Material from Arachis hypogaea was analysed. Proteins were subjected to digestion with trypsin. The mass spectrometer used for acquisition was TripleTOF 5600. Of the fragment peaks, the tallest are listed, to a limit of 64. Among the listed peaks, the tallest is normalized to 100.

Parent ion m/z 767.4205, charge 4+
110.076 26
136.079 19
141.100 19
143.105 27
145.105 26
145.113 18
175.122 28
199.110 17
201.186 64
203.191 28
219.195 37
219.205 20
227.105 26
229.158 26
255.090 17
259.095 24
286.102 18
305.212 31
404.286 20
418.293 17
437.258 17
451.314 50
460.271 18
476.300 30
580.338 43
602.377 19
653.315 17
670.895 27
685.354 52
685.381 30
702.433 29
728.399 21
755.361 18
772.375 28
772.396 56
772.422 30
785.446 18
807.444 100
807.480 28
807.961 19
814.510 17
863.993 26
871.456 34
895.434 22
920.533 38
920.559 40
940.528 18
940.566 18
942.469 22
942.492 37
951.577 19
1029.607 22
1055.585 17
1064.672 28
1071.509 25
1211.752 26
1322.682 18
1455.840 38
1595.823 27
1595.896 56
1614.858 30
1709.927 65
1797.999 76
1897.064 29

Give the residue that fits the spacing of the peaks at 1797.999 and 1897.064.
The gap comes to 99.065. The residue that fits is valine (V), residue mass 99.068.

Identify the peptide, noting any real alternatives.
[+304.2054]-K[+304.2054]VDLFEN[+0.9840]GTIAVVEAVSPELGNR
How sure: confident, 98%

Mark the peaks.
175.122 [y1], 305.212 [cleaved tag], 476.300 [b3²⁺], 670.895 [b6²⁺], 685.354 [y6], 728.399 [b7²⁺], 755.361 [y7-NH3], 772.396 [y7], 807.444 [b9²⁺], 863.993 [b10²⁺], 871.456 [y8], 940.528 [b12-NH3²⁺], 942.492 [y9], 1064.672 [b4], 1211.752 [b5], 1322.682 [y13-H2O], 1455.840 [b7], 1595.896 [b9-H2O], 1709.927 [b10-NH3], 1797.999 [b11], 1897.064 [b12]

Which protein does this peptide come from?
AAA+ ATPase domain-containing protein (Ahy_B04g070459, A0A444ZH09), residues 111 to 133.

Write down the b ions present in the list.
b3, b4, b5, b6, b7, b9, b10, b11 and b12.

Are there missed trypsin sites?
Missed sites: 1, after K1.